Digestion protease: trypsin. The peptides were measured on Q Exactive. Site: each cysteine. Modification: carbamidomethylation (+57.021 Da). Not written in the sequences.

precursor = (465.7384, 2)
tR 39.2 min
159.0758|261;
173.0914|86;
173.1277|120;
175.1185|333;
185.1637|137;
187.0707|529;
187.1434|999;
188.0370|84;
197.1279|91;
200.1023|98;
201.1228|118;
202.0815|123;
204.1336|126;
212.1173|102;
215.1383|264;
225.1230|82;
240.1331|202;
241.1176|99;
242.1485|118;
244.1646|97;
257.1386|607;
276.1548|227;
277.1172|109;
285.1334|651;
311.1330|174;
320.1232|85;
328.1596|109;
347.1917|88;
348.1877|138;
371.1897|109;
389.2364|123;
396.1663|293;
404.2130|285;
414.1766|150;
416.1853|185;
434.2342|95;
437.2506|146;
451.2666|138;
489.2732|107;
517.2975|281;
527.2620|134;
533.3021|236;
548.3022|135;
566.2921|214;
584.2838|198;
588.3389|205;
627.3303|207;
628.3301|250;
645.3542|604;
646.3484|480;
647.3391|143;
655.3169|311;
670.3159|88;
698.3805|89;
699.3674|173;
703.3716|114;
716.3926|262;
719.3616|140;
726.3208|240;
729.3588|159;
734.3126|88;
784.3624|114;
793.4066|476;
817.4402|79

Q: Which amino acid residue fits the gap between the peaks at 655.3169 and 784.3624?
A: The peaks are 129.0455 apart, matching glutamate (E) with residue mass 129.0426.

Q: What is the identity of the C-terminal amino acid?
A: Lysine, i.e. K.

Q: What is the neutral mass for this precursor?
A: 929.462 Da, obtained as 2 × (m/z − 1.00728).

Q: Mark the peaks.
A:
276.1548,y2
347.1917,y3
404.2130,y4
517.2975,y5
793.4066,y7
285.1334,b2
414.1766,b3
527.2620,b4
584.2838,b5
655.3169,b6
328.1596,b6++
784.3624,b7
628.3301,y6-H2O
396.1663,b3-H2O
257.1386,a2
242.1485,internal LGA
371.1897,internal ELGA

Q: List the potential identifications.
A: HFELGAEK
Certainty: 99%

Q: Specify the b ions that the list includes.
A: b2, b3, b4, b5, b6 and b7.